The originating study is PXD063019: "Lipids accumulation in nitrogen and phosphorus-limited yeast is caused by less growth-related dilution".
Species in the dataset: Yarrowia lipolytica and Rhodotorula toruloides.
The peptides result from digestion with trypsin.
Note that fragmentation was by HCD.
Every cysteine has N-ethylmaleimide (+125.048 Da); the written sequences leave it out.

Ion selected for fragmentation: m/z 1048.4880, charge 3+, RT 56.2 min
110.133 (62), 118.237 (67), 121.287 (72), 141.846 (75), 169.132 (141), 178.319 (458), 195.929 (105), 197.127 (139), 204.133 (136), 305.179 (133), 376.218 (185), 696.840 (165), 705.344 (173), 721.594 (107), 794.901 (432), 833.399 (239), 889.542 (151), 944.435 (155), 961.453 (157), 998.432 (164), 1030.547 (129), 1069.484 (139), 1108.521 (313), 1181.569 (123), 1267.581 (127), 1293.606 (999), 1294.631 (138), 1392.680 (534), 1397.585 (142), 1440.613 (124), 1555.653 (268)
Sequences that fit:
  ASPAATGAEGGQAAGGEGDPVVGQFQQEAEATGK, fairly high
Calculated mass: 3142.4439 Da | Intensity explained: 70% | Bonds covered: 12 of 33 | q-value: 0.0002 | Measured neutral mass: 3142.442 Da
Peak assignments: y12 1293.61; y13 1392.68; y15++ 794.90; y10 1108.52; b19 1555.65; y8 833.40; y4 376.22; y7 705.34; y13++ 696.84; y9 961.45; y9-NH3 944.44; PV-CO internal 169.13; b13 1069.48; PV internal 197.13; y2 204.13; y3 305.18; b18 1440.61